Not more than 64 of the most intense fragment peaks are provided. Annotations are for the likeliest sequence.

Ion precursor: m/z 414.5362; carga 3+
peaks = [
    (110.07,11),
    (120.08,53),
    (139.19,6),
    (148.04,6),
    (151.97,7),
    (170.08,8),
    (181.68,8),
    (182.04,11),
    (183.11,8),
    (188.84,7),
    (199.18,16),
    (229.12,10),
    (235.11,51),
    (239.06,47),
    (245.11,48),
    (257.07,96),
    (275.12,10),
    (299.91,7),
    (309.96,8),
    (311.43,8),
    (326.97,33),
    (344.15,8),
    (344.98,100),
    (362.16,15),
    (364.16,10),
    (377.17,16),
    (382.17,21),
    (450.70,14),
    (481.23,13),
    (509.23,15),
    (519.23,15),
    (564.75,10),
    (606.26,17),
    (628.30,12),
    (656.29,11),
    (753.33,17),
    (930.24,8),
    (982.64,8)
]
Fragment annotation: 245.11 is y2 +PE; 382.17 is y3 +H; 519.23 is y4 +H; 606.26 is y5 +S; 753.33 is y6 +F; 377.17 is y6++; 450.70 is y7++ +F; 564.75 is y9++ +LD; 364.16 is y3-H2O; 199.18 is a2; 344.15 is int. SHH-H2O; 362.16 is int. SHH; 509.23 is int. FSHH; 110.07 is Imm-H; 120.08 is Imm-F
Best match: ILDFFSHHPE (confidence 0.99)
Elemental formula: C59H80N14O16; Monoisotopic mass: 1240.5877 Da; Mass error: -0.7 ppm; Explained intensity: 37%; Bonds covered: 7 of 9; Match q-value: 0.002; Precursor neutral mass: 1240.587 Da

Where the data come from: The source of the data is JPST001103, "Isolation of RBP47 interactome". The sample originates from Arabidopsis thaliana. Enzyme: trypsin. Note that the instrument was LTQ Orbitrap.